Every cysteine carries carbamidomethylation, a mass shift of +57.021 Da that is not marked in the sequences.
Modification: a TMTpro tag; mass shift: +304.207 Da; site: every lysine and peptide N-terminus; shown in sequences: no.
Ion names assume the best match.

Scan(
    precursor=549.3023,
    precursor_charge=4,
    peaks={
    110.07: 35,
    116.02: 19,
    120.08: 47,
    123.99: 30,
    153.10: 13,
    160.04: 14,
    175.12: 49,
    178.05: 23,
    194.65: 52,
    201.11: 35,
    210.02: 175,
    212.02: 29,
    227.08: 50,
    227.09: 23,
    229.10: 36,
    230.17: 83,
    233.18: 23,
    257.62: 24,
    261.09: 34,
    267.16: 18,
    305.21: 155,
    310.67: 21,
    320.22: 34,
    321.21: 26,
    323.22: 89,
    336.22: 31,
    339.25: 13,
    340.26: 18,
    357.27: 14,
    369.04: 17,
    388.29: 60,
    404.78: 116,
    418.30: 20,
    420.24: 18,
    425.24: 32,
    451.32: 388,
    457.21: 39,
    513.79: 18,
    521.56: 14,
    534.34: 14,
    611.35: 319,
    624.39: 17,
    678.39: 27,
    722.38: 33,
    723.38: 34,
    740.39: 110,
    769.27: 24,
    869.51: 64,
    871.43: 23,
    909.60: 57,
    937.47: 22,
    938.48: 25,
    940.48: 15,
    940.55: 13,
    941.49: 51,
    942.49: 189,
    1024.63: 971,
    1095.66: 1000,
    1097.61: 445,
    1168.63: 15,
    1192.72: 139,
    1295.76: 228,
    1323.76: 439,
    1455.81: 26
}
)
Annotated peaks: 451.32 y(1); 611.35 y(2); 740.39 y(3); 871.43 y(4); 404.78 b(2)^2; 909.60 b(3); 1024.63 b(4); 1095.66 b(5); 1192.72 b(6); 1323.76 b(7); 722.38 y(3)-H2O; 1295.76 a(7); 201.11 internal PM-CO; 229.10 internal PM; 261.09 internal ME; 305.21 tag ion
Proposed sequence: AKTDAPMMECK [0.99]
PTMs: only the fixed ones; Formula: C75[13C]21H163N17[15N]6O27S3; Explained intensity: 65%; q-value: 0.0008; Measured neutral mass: 2193.180 Da

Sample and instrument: The proteins had been digested by trypsin. Acquired on Orbitrap Exploris 480. Charge deconvolution was applied to those fragments whose charge was readable.